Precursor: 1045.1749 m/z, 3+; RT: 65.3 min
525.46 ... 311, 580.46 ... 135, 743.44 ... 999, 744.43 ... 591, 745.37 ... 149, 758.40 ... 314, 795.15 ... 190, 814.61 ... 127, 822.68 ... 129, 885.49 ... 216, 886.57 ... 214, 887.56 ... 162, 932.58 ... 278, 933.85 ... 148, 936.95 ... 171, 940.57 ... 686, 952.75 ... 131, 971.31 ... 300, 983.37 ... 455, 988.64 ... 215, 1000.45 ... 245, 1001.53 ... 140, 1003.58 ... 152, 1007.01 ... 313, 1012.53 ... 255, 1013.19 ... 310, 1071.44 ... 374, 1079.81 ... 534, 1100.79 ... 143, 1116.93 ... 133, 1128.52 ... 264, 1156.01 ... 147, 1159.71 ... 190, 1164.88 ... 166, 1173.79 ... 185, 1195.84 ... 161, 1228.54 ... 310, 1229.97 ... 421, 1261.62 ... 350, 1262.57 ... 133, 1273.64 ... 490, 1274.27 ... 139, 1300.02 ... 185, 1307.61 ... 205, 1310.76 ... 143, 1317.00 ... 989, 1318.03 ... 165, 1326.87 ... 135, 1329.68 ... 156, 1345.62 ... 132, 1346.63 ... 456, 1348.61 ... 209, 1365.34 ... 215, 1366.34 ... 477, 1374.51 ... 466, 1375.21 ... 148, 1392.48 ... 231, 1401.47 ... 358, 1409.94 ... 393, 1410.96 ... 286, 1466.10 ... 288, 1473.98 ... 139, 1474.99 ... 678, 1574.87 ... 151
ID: VSEADSSNADWVTKQLNEINYEDHKLK
P(correct): 99%
Modifications: none | Theoretical neutral mass: 3132.5000 Da | Intensity explained: 37% | Bonds covered: 13 of 26 | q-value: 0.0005 | Precursor neutral mass: 3132.503 Da
Fragment matches: 525.46 -> y4, 932.58 -> y7, 1159.71 -> y9, 580.46 -> y9^2+, 822.68 -> y13^2+, 936.95 -> y15^2+, 1079.81 -> y17^2+, 1229.97 -> y20^2+, 1273.64 -> y21^2+, 1317.00 -> y22^2+, 1374.51 -> y23^2+, 1409.94 -> y24^2+, 940.57 -> y24^3+, 983.37 -> y25^3+, 1012.53 -> y26^3+, 1261.62 -> b12, 758.40 -> y12^2+ or y18^3+, 1262.57 -> b12 isotope

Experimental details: Biological source: Homo sapiens. Experimental condition: material: blood plasma, immunodepleted of 14 abundant proteins. The protease here was trypsin. Spectra were recorded on LTQ Orbitrap Elite using CID fragmentation. Low-resolution MS/MS; allow 0.5 m/z on fragment masses.